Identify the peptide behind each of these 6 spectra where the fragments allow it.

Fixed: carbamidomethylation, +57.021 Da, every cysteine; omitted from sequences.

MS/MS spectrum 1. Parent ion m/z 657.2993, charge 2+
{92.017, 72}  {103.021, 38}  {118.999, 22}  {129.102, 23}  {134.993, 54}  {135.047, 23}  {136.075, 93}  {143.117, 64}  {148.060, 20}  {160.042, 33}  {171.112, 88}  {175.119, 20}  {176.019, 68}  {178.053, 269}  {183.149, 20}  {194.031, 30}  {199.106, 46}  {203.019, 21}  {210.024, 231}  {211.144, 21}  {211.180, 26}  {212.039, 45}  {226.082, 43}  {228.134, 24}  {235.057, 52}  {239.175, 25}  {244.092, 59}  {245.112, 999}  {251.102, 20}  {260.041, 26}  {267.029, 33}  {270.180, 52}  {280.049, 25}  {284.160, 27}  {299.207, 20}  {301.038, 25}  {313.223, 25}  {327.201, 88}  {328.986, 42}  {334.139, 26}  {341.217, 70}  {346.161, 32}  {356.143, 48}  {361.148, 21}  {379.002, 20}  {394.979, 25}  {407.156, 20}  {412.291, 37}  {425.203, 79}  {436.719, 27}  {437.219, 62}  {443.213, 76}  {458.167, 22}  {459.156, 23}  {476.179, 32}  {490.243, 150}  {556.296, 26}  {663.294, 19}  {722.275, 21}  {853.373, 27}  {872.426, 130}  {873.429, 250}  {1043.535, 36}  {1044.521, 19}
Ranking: not identified

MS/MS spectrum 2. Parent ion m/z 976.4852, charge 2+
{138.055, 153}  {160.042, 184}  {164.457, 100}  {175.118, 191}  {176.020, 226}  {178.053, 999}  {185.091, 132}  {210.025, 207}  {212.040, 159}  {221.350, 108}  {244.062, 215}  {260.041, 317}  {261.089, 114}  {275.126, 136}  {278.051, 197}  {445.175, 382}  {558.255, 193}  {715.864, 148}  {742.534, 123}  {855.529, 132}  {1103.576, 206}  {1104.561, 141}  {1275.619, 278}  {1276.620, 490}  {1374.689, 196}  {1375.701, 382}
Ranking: no reliable match

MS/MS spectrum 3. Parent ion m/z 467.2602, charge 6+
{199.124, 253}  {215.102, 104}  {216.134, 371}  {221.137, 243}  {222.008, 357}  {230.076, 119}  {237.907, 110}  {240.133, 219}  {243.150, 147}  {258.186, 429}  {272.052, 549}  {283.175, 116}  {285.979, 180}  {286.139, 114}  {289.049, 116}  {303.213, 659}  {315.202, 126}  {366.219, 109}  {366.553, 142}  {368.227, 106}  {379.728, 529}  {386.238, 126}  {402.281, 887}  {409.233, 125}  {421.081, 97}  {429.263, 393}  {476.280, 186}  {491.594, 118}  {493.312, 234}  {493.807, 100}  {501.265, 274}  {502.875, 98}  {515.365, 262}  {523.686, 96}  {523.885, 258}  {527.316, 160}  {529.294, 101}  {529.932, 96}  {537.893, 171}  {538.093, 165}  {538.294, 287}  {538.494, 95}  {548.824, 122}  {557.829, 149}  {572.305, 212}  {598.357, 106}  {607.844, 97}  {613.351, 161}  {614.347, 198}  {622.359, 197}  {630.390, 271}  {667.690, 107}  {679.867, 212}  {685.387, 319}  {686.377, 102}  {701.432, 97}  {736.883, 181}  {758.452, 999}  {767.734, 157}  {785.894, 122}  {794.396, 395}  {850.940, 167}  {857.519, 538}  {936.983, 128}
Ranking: no peptide assigned

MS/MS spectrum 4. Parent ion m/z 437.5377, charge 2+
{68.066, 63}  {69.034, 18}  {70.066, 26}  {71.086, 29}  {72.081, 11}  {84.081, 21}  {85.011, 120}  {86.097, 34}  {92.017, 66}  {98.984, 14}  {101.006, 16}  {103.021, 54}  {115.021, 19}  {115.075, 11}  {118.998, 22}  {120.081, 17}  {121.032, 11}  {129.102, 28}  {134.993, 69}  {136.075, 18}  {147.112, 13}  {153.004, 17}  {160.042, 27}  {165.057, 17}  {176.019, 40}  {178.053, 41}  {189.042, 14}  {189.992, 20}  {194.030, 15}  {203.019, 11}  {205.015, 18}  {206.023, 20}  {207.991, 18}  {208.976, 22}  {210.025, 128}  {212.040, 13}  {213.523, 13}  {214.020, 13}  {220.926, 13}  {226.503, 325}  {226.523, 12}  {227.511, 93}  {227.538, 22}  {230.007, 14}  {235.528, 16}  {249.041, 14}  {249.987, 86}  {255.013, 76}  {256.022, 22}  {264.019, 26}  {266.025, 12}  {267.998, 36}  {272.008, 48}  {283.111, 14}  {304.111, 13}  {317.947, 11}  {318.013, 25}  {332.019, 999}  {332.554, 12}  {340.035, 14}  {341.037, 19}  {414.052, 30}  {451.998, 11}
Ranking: no reliable match

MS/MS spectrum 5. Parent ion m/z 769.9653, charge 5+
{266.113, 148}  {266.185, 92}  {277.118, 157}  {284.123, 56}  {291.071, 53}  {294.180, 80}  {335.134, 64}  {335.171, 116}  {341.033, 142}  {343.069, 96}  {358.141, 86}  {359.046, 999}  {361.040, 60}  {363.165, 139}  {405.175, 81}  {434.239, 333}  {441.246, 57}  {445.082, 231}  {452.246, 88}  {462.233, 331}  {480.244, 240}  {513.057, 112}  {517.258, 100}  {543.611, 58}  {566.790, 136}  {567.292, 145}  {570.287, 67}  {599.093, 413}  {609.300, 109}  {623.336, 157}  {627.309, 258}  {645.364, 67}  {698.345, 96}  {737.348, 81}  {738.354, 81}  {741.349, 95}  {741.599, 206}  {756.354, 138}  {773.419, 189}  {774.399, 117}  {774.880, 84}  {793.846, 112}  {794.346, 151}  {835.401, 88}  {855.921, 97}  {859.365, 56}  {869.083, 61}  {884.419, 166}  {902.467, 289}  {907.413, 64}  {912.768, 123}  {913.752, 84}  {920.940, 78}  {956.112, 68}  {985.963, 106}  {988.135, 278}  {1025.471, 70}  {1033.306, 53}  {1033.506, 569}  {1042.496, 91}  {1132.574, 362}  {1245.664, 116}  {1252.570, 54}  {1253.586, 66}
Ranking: {"EGPPVFEQPEMTYEKLMEYGNMLVMEQENVKR": "very strong"}
Mass error: +2.1 ppm
What each peak is:
- b(3)-H2O, 266.113
- FE internal, 277.118
- b(3), 284.123
- PPV internal, 294.180
- YGN internal, 335.134
- PEM internal, 358.141
- b(4)-H2O, 363.165
- FEQ internal, 405.175
- PPVF internal, 441.246
- a(5), 452.246
- b(5)-H2O, 462.233
- b(5), 480.244
- y(8)(2+), 517.258
- y(9)(2+), 566.790
- y(9)(2+) M+1, 567.292
- PPVFE internal, 570.287
- b(6)-H2O, 609.300
- y(10)(2+), 623.336
- b(6), 627.309
- y(5), 645.364
- PPVFEQ internal, 698.345
- b(7)-H2O, 738.354
- b(7), 756.354
- y(6), 773.419
- y(13)(2+), 774.399
- y(20)(3+), 835.401
- y(14)(2+), 855.921
- y(21)(3+), 869.083
- b(8), 884.419
- y(7), 902.467
- y(22)(3+), 912.768
- y(16)(2+), 985.963
- y(24)(3+), 988.135
- y(8), 1033.506
- y(17)(2+), 1042.496
- y(9), 1132.574
- y(10), 1245.664

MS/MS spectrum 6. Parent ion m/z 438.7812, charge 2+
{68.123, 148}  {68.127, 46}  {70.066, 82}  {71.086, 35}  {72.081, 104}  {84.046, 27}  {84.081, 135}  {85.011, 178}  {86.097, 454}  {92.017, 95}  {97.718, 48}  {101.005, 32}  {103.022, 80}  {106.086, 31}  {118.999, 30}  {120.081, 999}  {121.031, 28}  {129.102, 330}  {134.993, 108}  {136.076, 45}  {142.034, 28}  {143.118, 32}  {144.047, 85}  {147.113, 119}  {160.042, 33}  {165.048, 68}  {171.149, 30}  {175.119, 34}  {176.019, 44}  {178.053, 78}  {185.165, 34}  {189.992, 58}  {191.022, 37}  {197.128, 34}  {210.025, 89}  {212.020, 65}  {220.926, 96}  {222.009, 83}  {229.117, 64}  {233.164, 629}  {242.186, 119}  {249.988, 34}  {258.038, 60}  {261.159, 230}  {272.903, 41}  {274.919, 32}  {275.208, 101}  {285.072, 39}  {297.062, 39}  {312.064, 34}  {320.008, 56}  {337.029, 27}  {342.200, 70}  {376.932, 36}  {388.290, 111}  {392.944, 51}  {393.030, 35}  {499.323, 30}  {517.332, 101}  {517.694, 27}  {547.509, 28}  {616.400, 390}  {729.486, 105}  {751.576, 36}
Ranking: {"FLVELKK": "strong"}
Mass error: -0.2 ppm
What each peak is:
- V immonium, 72.081
- K-NH3 immonium, 84.081
- L/I immonium, 86.097
- F immonium, 120.081
- y(1)-H2O, 129.102
- y(1), 147.113
- VE internal, 229.117
- a(2), 233.164
- LK internal, 242.186
- b(2), 261.159
- y(2), 275.208
- LVE internal, 342.200
- y(3), 388.290
- y(4)-H2O, 499.323
- y(4), 517.332
- y(5), 616.400
- y(6), 729.486

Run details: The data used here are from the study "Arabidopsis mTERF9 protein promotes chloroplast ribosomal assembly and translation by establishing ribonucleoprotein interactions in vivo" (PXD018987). The sample material stems from Arabidopsis thaliana. Enzyme: trypsin. The spectra were recorded on Q Exactive.